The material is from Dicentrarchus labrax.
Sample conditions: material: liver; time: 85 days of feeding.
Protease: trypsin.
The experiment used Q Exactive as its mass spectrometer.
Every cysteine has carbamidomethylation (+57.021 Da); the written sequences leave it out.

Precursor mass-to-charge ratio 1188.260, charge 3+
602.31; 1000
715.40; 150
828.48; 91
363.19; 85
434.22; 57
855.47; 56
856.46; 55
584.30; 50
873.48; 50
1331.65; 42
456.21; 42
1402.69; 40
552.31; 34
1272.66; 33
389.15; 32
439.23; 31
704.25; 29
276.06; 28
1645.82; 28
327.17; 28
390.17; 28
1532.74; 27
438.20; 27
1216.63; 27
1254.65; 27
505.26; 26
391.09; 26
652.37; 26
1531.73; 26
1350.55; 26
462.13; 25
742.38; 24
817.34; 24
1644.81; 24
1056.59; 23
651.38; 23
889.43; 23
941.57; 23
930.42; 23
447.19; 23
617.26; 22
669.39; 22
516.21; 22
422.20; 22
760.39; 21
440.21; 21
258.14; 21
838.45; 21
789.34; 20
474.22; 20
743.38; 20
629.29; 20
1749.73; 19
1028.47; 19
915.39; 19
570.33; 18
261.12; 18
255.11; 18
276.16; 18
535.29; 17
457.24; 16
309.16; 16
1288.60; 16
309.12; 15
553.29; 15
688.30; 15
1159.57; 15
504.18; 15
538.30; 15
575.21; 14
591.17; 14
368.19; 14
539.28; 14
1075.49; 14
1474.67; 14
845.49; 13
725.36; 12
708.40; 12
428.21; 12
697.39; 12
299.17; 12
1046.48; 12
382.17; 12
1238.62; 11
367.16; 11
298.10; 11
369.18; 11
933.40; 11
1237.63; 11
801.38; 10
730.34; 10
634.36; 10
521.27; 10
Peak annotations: y2 +EK at 276.16, y3 +S at 363.19, y4 +A at 434.22, y5 +A at 505.26, y6 +P at 602.31, y7 +I at 715.40, y8 +L at 828.48, y9 +I at 941.57, y10 +D at 1056.59, y11 +C at 1216.63, y12 +D at 1331.65, y13 +A at 1402.69, y14 +E at 1531.73, y15 +L at 1644.81, b3 +LAN at 299.17, b5 +GT at 457.24, b6 +I at 570.33, b7 +V at 669.39, b9 +GF at 873.48, b13 at 1272.66, y2-H2O at 258.14, y6-H2O at 584.30, y7-H2O at 697.39, y24-NH3++ at 1288.60, b5-H2O at 439.23, b5-NH3 at 440.21, b6-H2O at 552.31, b6-NH3 at 553.29, b7-H2O at 651.38, b7-NH3 at 652.37, b8-H2O at 708.40, b9-H2O at 855.47, b9-NH3 at 856.46, b13-H2O at 1254.65, a9 at 845.49, internal PY at 261.12, internal DC at 276.06, internal PAAS at 327.17, internal CDI at 389.15, internal PYE at 390.17, internal DCD at 391.09, internal PYEG at 447.19, internal PAASE at 456.21, internal ADCD at 462.13, internal DCDI at 504.18, y14 isotope at 1532.74, y15 isotope at 1645.82
Best candidate: LANGTIVGFPNSTPYEGSILEADCDILIPAASEK
Posterior probability: 99%
Molecular formula: C157H248N38O54S; Monoisotopic mass: 3561.7549 Da; Intensity explained: 77%; Bond coverage: 20 of 33; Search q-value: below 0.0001; Protein match: Glutamate dehydrogenase 1, mitochondrial (LOC127361278, A0A8P4K0K0); Location: 355-388; Stretches of unproven order: L1-N3, G4-T5, G8-F9, P10-T13, P14-I19, E33-K34